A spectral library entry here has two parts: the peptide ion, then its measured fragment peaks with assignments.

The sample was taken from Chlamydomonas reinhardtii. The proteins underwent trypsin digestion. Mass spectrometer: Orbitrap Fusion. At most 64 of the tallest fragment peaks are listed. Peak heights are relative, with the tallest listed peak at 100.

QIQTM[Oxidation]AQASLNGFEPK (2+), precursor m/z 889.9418
129.066 : 10.0
191.671 : 8.1
196.145 : 12.6
197.129 : 49.4
214.155 : 65.1 (a2)
224.139 : 30.9 (b2-H2O)
225.121 : 10.5 (b2-NH3)
226.154 : 17.5 (y2-H2O)
242.150 : 29.6 (b2)
244.165 : 100.0 (y2)
249.090 : 8.3 (int. TM[Oxidation])
321.130 : 9.3
352.197 : 32.9 (b3-H2O)
353.181 : 32.2 (b3-NH3)
355.196 : 34.2 (y3-H2O)
370.209 : 10.7 (b3)
436.220 : 36.5
454.232 : 17.6 (b4-NH3)
577.299 : 12.6 (y5)
583.257 : 31.7
691.341 : 45.0 (y6)
760.353 : 9.1 (y14-H2O^2)
804.427 : 11.1 (y7)
848.932 : 14.0
881.430 : 11.3 (prec-NH3^2)
962.491 : 68.1 (y9)
1073.534 : 11.9 (y10-NH3)
1090.557 : 42.0 (y10)
1161.594 : 60.6 (y11)
1162.579 : 17.1
1244.625 : 29.2 (y12-CH4SO)
1308.620 : 12.9 (y12)
1345.676 : 38.5 (y13-CH4SO)
1409.674 : 27.7 (y13)
1453.700 : 10.1
Match probability: 0.99

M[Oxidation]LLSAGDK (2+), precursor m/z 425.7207
67.761 : 23.6
70.066 : 21.0
72.082 : 35.4
74.061 : 55.0
75.056 : 6.8
76.040 : 8.4
84.045 : 6.3
84.081 : 30.8 (immonium K-NH3)
85.076 : 8.0
86.097 : 61.1 (immonium L/I)
97.453 : 9.3
98.072 : 11.1
115.077 : 6.0
115.087 : 19.5
122.072 : 8.3
123.044 : 6.0
123.080 : 6.5
129.103 : 42.9 (y1-H2O)
130.086 : 18.3 (y1-NH3)
136.076 : 100.0
139.098 : 6.5
140.082 : 23.8
143.081 : 19.5
147.113 : 39.2 (y1)
152.071 : 45.7
153.077 : 7.8
157.097 : 10.2
169.134 : 25.0
189.087 : 7.0
217.082 : 11.4
220.132 : 6.3
233.132 : 51.8 (a2)
249.160 : 12.5
261.126 : 8.7 (b2)
265.155 : 10.6
310.176 : 7.5
319.161 : 7.7 (y3)
390.198 : 20.4 (y4)
393.722 : 29.9 (prec-CH4SO^2)
477.232 : 34.2 (y5)
526.252 : 9.7
534.302 : 8.5
590.314 : 27.0 (y6)
708.398 : 6.5
713.377 : 8.2
Match probability: 0.99

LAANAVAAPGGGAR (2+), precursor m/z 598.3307
86.097 : 24.8 (immonium L/I)
86.519 : 12.1
97.453 : 19.7
110.420 : 12.8
157.132 : 13.3 (a2)
185.128 : 21.1 (b2)
186.086 : 16.5 (int. AN)
257.125 : 20.2 (int. AAN)
295.116 : 15.6
328.162 : 13.4 (int. AANA)
514.272 : 49.1 (y6)
585.311 : 44.1 (y7)
656.347 : 97.5 (y8)
755.413 : 100.0 (y9)
826.445 : 17.5 (y10)
940.483 : 23.0 (y11)
1209.244 : 16.8
Match probability: 0.99

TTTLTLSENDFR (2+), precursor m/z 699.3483
106.251 : 7.1
130.086 : 8.0
175.106 : 13.7 (a2)
175.119 : 10.5 (y1)
185.092 : 34.1 (b2-H2O)
187.143 : 33.3
203.102 : 9.3 (b2)
268.128 : 12.9
286.139 : 47.0 (b3-H2O)
298.176 : 12.2
322.188 : 59.3 (y2)
551.257 : 8.7 (y4)
589.289 : 9.2 (y10-H2O^2)
656.364 : 12.9
680.303 : 14.2 (y5)
767.332 : 93.4 (y6)
880.421 : 46.5 (y7)
955.506 : 9.9
981.462 : 100.0 (y8)
1094.537 : 28.2 (y9)
1195.582 : 34.7 (y10)
Match probability: 0.99

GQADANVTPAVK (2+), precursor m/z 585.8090
97.460 : 13.3
129.066 : 14.5
147.113 : 12.0 (y1)
152.034 : 7.6
169.061 : 46.8 (b2-NH3)
186.087 : 97.5 (b2)
246.181 : 8.6 (y2)
257.124 : 11.5 (b3)
372.151 : 8.6 (b4)
414.271 : 100.0 (y4)
497.310 : 8.2 (y5-H2O)
515.320 : 39.1 (y5)
614.388 : 13.6 (y6)
728.429 : 32.3 (y7)
799.464 : 33.4 (y8)
914.500 : 11.7 (y9)
985.528 : 39.1 (y10)
Match probability: 0.99